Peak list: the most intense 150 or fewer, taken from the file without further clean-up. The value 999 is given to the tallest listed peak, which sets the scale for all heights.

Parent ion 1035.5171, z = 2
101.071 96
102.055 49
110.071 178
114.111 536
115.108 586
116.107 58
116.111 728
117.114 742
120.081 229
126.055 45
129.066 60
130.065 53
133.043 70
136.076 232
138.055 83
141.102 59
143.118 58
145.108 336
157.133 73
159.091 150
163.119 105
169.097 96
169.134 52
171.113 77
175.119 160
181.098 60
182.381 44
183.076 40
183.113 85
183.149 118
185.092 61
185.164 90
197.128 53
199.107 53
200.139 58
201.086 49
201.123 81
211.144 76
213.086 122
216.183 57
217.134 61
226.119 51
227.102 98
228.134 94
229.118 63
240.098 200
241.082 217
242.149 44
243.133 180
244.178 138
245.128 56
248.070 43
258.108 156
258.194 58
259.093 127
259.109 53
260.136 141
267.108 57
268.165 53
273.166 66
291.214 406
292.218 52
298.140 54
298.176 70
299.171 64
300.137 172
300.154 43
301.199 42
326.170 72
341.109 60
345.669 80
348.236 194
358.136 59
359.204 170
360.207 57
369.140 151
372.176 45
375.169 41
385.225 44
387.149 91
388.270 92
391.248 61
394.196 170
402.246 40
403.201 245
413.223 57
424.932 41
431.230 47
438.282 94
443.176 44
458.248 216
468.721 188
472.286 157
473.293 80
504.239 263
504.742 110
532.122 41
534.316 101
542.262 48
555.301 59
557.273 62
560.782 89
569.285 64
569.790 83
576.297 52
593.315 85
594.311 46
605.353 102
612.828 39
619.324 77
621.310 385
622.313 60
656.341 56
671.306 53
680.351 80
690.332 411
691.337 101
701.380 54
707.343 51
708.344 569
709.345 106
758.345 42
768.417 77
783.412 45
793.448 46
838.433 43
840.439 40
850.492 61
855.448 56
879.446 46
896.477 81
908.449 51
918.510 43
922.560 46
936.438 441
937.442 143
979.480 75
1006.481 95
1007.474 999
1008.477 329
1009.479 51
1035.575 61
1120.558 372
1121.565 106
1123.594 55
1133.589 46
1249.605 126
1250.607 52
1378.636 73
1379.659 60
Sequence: (itraq4)-QGQYSPMAIEEQVAVIY
Estimated confidence: almost certain
Alternative assignments: none
Intensity explained: 48%; Bonds covered: 9 of 16; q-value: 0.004; From protein: ATP synthase F(1) complex subunit alpha, mitochondrial (Atp5f1a, Q03265); Residues: 473-489; Species: Mus musculus
Assignments: 101.071 imm(Q); 102.055 imm(E); 114.111 reporter ion; 115.108 reporter ion; 116.107 reporter ion; 116.111 reporter ion; 117.114 reporter ion; 136.076 imm(Y); 145.108 cleaved tag; 273.166 b1; 299.171 QVA internal; 300.137 PMA internal; 369.140 EEQ-H2O internal; 372.176 IEE internal; 387.149 EEQ internal; 413.223 PMAI internal; 458.248 b3; 542.262 PMAIE internal; 593.315 a4; 621.310 b4; 622.313 b4 M+1; 671.306 PMAIEE internal; 680.351 a5; 690.332 b5-H2O; 691.337 b5-H2O M+1; 708.344 b5; 709.345 b5 M+1; 936.438 b7; 937.442 b7 M+1; 979.480 a8; 1007.474 b8; 1008.477 b8 M+1; 1009.479 b8 M+2; 1120.558 b9; 1121.565 b9 M+1; 1249.605 b10; 1250.607 b10 M+1; 1378.636 b11

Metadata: Species sampled: Mus musculus. Sample details: material: sperm; itraq mix: Cmtm4 knockout and wild type. Protease used: trypsin. The instrument used was Q Exactive.